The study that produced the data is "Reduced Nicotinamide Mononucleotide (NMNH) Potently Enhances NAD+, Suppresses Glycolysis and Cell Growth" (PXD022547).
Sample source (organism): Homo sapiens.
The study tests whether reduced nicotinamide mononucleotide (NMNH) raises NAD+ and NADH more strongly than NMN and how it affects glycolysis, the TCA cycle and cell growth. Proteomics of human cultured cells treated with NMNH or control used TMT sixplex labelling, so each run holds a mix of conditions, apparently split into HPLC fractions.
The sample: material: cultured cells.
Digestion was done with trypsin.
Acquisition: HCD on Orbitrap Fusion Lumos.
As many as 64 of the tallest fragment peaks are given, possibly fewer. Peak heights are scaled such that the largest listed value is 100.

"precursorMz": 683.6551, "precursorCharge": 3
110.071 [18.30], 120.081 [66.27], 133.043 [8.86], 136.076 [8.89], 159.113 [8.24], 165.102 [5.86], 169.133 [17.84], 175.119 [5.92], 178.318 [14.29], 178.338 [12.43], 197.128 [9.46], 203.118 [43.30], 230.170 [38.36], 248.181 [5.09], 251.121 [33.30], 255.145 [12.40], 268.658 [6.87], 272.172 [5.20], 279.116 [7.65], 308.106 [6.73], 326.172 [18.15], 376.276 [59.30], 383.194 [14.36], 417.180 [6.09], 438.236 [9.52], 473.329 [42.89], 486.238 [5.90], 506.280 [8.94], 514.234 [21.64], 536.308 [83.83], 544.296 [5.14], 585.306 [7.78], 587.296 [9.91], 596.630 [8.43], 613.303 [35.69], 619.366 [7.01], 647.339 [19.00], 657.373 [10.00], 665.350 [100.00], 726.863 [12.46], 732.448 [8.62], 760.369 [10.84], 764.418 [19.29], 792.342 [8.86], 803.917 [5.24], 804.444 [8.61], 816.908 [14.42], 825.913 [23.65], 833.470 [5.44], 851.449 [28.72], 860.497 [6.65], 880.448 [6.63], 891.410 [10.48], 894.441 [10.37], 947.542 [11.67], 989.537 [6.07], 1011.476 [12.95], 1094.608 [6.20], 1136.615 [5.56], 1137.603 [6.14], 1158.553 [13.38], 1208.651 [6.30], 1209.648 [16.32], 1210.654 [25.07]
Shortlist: {"FMPVEGMVFC(+57.02)SVEC(+57.02)K(+229.16)": "99%"}
Intensity explained: 59% | Bond coverage: 9 of 14 | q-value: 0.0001 | Protein: Testin (TES, Q9UGI8) | Precursor neutral mass: 2047.943 Da
Peak annotations: 376.276 y1, 536.308 y2, 268.658 y2(2+), 665.350 y3, 764.418 y4, 851.449 y5, 1011.476 y6, 1158.553 y7, 279.116 b2, 792.342 b7, 891.410 b8, 647.339 y3-H2O, 251.121 a2, 169.133 internal-PV-CO, 197.128 internal-PV, 308.106 internal-FC(+57.02), 326.172 internal-PVE, 383.194 internal-PVEG, 417.180 internal-VEGM, 514.234 internal-PVEGM, 613.303 internal-PVEGMV, 120.081 imm F, 133.043 imm C(cam), 230.170 intact tag